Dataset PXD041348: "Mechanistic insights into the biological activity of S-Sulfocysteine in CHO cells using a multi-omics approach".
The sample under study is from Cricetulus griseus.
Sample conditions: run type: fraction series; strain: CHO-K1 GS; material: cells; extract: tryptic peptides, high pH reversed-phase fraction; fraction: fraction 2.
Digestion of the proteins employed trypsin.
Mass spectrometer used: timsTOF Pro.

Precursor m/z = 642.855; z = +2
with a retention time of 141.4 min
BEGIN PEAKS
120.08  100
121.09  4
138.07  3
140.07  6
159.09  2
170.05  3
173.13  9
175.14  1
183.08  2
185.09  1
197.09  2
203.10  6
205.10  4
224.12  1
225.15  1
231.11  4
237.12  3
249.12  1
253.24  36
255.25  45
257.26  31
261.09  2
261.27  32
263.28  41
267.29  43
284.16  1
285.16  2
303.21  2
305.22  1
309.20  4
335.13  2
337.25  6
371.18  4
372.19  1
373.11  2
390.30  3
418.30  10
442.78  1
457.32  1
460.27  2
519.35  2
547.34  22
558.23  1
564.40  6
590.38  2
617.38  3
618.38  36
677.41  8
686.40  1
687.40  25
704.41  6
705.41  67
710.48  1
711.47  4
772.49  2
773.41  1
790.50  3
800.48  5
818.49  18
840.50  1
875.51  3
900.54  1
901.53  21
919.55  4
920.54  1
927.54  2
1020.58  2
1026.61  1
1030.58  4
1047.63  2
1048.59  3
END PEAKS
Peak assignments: y2 +FA (237.12) | b1 +(tmtpro)-L (418.30) | b2 +E (547.34) | b3 +A (618.38) | b4 +S (705.41) | b5 +I (818.49) | b6 +T (919.55) | b7 +E (1048.59) | b4-H2O (687.40) | b5-H2O (800.48) | b6-H2O (901.53) | b7-H2O (1030.58) | a1 (390.30) | a2 (519.35) | a3 (590.38) | a4 (677.41) | a5 (790.50) | immonium F (120.08) | tag ion (305.22) | immonium F M+1 (121.09)
Best hit: (tmtpro)-LEASITEFA [99%]
Mods: a TMTpro tag on the N-terminus
Calculated mass: 1283.6934 Da
Species: Cricetulus griseus
Observed mass: 1283.695 Da